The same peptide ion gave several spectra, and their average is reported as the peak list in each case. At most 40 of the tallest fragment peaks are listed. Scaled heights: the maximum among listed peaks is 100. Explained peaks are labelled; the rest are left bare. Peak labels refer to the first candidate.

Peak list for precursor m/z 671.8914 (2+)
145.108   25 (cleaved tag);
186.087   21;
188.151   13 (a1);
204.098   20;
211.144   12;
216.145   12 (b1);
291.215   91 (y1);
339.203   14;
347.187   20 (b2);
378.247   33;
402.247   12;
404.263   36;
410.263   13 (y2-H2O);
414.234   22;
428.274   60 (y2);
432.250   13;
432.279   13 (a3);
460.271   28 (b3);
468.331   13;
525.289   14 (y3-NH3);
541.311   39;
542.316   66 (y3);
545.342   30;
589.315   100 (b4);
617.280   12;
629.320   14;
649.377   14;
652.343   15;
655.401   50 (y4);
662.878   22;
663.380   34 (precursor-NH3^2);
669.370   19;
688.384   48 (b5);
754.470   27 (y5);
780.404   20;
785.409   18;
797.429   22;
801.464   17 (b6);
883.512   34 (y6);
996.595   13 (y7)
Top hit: (itraq4)-AMIEVINHK(itraq4)
Est. probability: 99%
Modifications: an iTRAQ 4-plex tag on the N-terminus and an iTRAQ 4-plex tag on K9
Elemental formula: C54[13C]6H103N15[15N]2O15S
Theoretical neutral mass: 1341.7682 Da
Matched intensity: 62%

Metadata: Sample species: Plasmodium falciparum. Method used for fragmentation: HCD.